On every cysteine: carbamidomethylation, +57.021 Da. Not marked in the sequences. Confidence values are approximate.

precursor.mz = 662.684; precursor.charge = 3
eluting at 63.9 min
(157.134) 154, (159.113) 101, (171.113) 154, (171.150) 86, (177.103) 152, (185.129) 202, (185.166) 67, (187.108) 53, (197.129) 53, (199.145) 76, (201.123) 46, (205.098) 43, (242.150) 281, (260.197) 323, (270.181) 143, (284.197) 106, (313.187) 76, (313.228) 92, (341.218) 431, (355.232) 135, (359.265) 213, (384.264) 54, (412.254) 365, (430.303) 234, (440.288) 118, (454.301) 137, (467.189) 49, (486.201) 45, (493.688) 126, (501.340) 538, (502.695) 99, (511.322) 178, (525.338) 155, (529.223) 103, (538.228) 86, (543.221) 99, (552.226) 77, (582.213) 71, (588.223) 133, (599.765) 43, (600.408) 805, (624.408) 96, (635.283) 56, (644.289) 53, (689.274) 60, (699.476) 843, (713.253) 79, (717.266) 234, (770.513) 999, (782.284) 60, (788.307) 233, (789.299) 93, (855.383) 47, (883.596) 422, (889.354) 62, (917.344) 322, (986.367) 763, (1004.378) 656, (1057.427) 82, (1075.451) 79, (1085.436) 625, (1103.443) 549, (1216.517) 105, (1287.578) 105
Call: GFMDHEAESVLAVVAAVLK - 99%
PTMs: none; Chemical formula: C89H144N22O27S; Theoretical neutral mass: 1985.0292 Da; Explained intensity: 83%; Protein's organism: Homo sapiens; Measured neutral mass: 1985.030 Da; Order not shown by the fragments: G1-F2, M3-H5, L18-K19
Assigned peaks: 157.134 internal LA-CO | 159.113 internal SV-CO | 171.113 internal AV | 171.150 internal VV-CO | 177.103 a2 | 185.129 internal LA | 187.108 internal SV | 199.145 internal VV | 205.098 b2 | 242.150 internal VAA | 260.197 y2 | 270.181 internal AVV | 284.197 internal VLA | 341.218 internal AVVA | 355.232 internal AAVL | 359.265 y3 | 430.303 y4 | 467.189 internal HEAE | 493.688 b9-H2O++ | 501.340 y5 | 502.695 b9++ | 543.221 b10-H2O++ | 552.226 b10++ | 588.223 b5 | 599.765 b11-H2O++ | 600.408 y6 | 635.283 b12-H2O++ | 644.289 b12++ | 689.274 a6 | 699.476 y7 | 717.266 b6 | 770.513 y8 | 788.307 b7 | 883.596 y9 | 889.354 a8 | 917.344 b8 | 986.367 b9-H2O | 1004.378 b9 | 1075.451 a10 | 1085.436 b10-H2O | 1103.443 b10 | 1287.578 b12

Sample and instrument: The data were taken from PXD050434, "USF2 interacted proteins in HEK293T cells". This one is from Homo sapiens. The peptides result from digestion with trypsin. Acquired on Orbitrap Exploris 240 with HCD.